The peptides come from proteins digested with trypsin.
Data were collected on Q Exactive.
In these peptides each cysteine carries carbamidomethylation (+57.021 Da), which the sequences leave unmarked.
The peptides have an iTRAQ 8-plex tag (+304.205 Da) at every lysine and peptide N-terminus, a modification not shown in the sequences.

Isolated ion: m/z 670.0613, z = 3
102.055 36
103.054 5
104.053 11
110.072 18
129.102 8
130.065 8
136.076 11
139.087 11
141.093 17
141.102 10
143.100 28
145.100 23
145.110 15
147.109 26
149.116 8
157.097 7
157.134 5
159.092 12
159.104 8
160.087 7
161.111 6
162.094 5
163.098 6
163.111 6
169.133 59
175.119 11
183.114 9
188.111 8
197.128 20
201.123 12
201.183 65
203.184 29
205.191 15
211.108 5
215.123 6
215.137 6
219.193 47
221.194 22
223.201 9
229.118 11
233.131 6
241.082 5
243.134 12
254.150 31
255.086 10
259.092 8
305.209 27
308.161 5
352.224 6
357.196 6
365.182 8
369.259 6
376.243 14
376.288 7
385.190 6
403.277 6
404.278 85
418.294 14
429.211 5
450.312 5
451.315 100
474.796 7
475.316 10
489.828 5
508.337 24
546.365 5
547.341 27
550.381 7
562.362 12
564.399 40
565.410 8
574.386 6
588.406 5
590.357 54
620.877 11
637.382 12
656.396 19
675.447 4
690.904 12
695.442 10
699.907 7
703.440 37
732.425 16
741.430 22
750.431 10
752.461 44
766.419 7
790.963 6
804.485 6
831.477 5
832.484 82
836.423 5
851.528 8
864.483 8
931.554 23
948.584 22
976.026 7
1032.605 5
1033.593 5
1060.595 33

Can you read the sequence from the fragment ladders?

Since the precursor at m/z 670.0613 has charge 3+, its neutral mass is 2007.162 Da.

y ladder as read from the C-terminus, with water plus a proton (19.018) as the base:
y1 451.315: +432.297 = K(+304.21)
y2 564.399: +113.084 = L/I
y3 695.442: +131.043 = M
y4 752.461: +57.019 = G
y5 851.528: +99.067 = V
y6 948.584: +97.056 = P
Remainder from the last y ion to MH+: 1059.59 = an open gap

b ladder (N-terminus first), start = proton (1.007):
b1 404.278: +403.271 = V with the terminal +304.21
b2 590.357: +186.079 = W
b3 703.440: +113.083 = L/I
b4 832.484: +129.044 = E
b5 931.554: +99.070 = V
b6 1060.595: +129.041 = E

The sequence assigned to this spectrum is VWLEVEPVGMLK, and its computed mass is 2007.169 Da. Telling L from I takes more than these masses.

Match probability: 99%
Peak annotations: 451.315 y1 +K, 564.399 y2 +L, 695.442 y3 +M, 752.461 y4 +G, 851.528 y5 +V, 948.584 y6 +P, 474.796 y6++, 404.278 b1 +V, 590.357 b2 +W, 703.440 b3 +L, 832.484 b4 +E, 931.554 b5 +V, 1060.595 b6 +E, 376.288 a1, 562.362 a2, 675.447 a3, 804.485 a4, 1032.605 a6, 254.150 internal-PVG, 385.190 internal-PVGM, 429.211 internal-WLE, 102.055 imm. E, 104.053 imm. M, 159.092 imm. W, 305.209 whole tag